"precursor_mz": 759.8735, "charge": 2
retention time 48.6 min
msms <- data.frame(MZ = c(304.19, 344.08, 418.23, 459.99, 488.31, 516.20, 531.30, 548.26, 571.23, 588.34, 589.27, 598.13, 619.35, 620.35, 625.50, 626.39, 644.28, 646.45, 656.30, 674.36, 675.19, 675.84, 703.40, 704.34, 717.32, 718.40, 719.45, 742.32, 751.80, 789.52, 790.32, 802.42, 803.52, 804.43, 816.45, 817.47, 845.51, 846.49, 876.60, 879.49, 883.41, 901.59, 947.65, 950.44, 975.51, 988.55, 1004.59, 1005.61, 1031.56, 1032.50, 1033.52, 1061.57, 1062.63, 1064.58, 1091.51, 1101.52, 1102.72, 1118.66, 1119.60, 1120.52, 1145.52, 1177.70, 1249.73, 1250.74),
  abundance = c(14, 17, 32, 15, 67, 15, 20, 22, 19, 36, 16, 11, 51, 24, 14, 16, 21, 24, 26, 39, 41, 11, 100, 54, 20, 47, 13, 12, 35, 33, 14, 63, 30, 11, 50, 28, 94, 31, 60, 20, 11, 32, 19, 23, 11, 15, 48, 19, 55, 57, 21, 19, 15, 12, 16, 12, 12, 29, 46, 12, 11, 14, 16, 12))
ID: VAVMGC[Carbamidomethyl]VVN[Deamidated]GIGEGR - 0.98
Chemical formula: C62H107N19O21S2
Explained intensity: 36%
Bonds covered: 10 of 14
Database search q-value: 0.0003
Protein: 4-hydroxy-3-methylbut-2-en-1-yl diphosphate synthase (flavodoxin) (ispG, A0A9X5R295)
Residues: 319-333
Stretches of unproven order: V1-A2, G12-R15
Peak labels: 418.23 -> y4; 531.30 -> y5; 588.34 -> y6; 703.40 -> y7; 802.42 -> y8; 901.59 -> y9; 1061.57 -> y10; 1118.66 -> y11; 1249.73 -> y12; 625.50 -> y12²⁺; 675.19 -> y13²⁺; 717.32 -> b7; 816.45 -> b8; 988.55 -> b10; 1101.52 -> b11 or y11-NH3; 589.27 -> y6 iso1; 704.34 -> y7 iso1; 803.52 -> y8 iso1; 817.47 -> b8 iso1; 1062.63 -> y10 iso1; 1250.74 -> y12 iso1

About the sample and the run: Sample organism: Cutibacterium granulosum DSM 20700. Proteins were digested with trypsin. Fragmentation: CID; instrument: Orbitrap Fusion Lumos. Fragment m/z values are accurate only to about 0.5.